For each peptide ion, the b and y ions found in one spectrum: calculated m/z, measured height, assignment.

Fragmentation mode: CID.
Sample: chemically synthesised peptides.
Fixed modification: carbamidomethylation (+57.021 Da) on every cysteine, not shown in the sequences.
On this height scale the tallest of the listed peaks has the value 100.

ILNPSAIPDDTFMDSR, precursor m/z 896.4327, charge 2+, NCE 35
262.151 <1> [y2]  341.218 <4> [b3]  377.178 <1> [y3]  438.271 <1> [b4]  508.218 <1> [y4]  525.303 <2> [b5]  542.224 <1> [y9++]  596.340 <13> [b6]  634.285 <1> [y11++]  655.287 <1> [y5]
677.801 <1> [y12++]  709.424 <27> [b7]  726.327 <29> [y13++]  756.334 <3> [y6]  783.349 <20> [y14++]  806.477 <1> [b8]  839.891 <4> [y15++]  871.361 <4> [y7]  921.504 <1> [b9]  986.388 <1> [y8]
1036.531 <1> [b10]  1083.441 <100> [y9]  1137.579 <1> [b11]  1196.525 <18> [y10]  1267.562 <4> [y11]  1284.647 <1> [b12]  1354.594 <2> [y12]  1415.688 <1> [b13]  1451.647 <13> [y13]  1530.714 <1> [b14]
1565.690 <1> [y14]  1617.746 <1> [b15]

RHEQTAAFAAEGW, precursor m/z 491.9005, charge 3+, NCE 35
205.097 <25> [y1]  212.109 <1> [b3++]  262.119 <26> [y2]  276.138 <1> [b4++]  294.167 <1> [b2]  326.662 <1> [b5++]  362.180 <4> [b6++]  391.161 <9> [y3]  397.699 <6> [b7++]  423.210 <1> [b3]
462.198 <6> [y4]  471.233 <14> [b8++]  506.752 <17> [b9++]  533.235 <2> [y5]  542.270 <29> [b10++]  551.268 <2> [b4]  635.302 <100> [b12++]  652.316 <2> [b5]  659.297 <2> [y12++]  680.304 <3> [y6]
723.353 <1> [b6]  751.341 <1> [y7]  794.390 <1> [b7]  822.378 <1> [y8]  941.459 <1> [b8]  1012.496 <1> [b9]  1083.533 <1> [b10]

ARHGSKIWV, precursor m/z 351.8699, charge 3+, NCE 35
118.086 <21> [y1]  183.106 <18> [b3++]  211.617 <9> [b4++]  228.146 <7> [b2]  255.133 <5> [b5++]  316.692 <5> [y5++]  319.180 <63> [b6++]  345.203 <3> [y6++]  365.204 <16> [b3]  375.722 <32> [b7++]
413.732 <7> [y7++]  417.250 <2> [y3]  422.226 <2> [b4]  468.762 <100> [b8++]  491.783 <1> [y8++]  509.258 <3> [b5]  545.345 <3> [y4]  632.377 <3> [y5]  637.353 <4> [b6]  689.398 <6> [y6]
750.437 <2> [b7]

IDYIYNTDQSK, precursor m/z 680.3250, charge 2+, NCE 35
229.118 <4> [b2]  234.145 <2> [y2]  362.203 <3> [y3]  392.182 <31> [b3]  428.196 <1> [y7++]  477.230 <24> [y4]  484.738 <1> [y8++]  505.266 <18> [b4]  566.269 <26> [y9++]  578.278 <11> [y5]
623.783 <2> [y10++]  668.329 <10> [b5]  692.321 <34> [y6]  782.372 <5> [b6]  855.384 <100> [y7]  883.420 <3> [b7]  968.468 <22> [y8]  998.447 <3> [b8]  1126.505 <5> [b9]  1131.532 <20> [y9]
1213.537 <2> [b10]  1246.559 <4> [y10]

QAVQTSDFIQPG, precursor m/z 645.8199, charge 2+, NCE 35
299.171 <3> [b3]  301.151 <6> [y3]  414.235 <1> [y4]  427.230 <5> [b4]  528.278 <2> [b5]  561.303 <5> [y5]  615.310 <15> [b6]  676.330 <2> [y6]  730.337 <3> [b7]  763.362 <4> [y7]
864.410 <3> [y8]  877.405 <4> [b8]  990.489 <19> [b9]  992.468 <3> [y9]  1091.537 <1> [y10]  1118.548 <100> [b10]  1162.574 <1> [y11]

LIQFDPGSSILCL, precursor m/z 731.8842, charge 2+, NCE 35
227.175 <3> [b2]  292.133 <22> [y2]  355.234 <19> [b3]  405.217 <12> [y3]  502.302 <16> [b4]  518.301 <17> [y4]  605.333 <5> [y5]  617.329 <100> [b5]  714.382 <81> [b6]  749.386 <3> [y7]
771.404 <1> [b7]  846.439 <83> [y8]  858.436 <4> [b8]  945.468 <8> [b9]  961.466 <9> [y9]  1058.552 <10> [b10]  1108.534 <11> [y10]  1171.636 <26> [b11]  1236.593 <5> [y11]  1331.666 <2> [b12]
1349.677 <2> [y12]